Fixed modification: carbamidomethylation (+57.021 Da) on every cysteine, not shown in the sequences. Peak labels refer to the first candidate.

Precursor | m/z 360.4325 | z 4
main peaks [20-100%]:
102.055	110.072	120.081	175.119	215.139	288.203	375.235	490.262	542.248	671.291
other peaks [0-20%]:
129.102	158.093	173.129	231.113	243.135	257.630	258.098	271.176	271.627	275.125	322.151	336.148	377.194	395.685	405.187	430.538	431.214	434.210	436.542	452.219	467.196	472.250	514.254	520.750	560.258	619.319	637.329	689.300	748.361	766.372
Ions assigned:
102.055  Imm-E
110.072  Imm-H
120.081  Imm-F
158.093  y1-NH3+
175.119  y1+
215.139  a2+
243.135  b2+
271.176  y2-NH3+
275.125  internal-HH
288.203  y2+
375.235  y3+
431.214  internal-GVHH
452.219  y7++
472.250  y4-H2O+
490.262  y4+
520.750  y8++
619.319  y5-H2O+
637.329  y5+
748.361  y6-H2O+
766.372  y6+
Call: IEGVHHEFDSLR
Probability: 0.99
Lower-ranked matches: -
PTMs: none
Monoisotopic mass: 1437.7001 Da
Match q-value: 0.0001
Protein: DNA-directed RNA polymerase subunit alpha (rpoA, P56001)
Location: 61-72
Order taken from the database: I1-E2, G3-V4

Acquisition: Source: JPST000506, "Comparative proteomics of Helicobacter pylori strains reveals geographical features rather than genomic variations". Experimental condition: organism: Helicobacter pylori. enzyme=trypsin.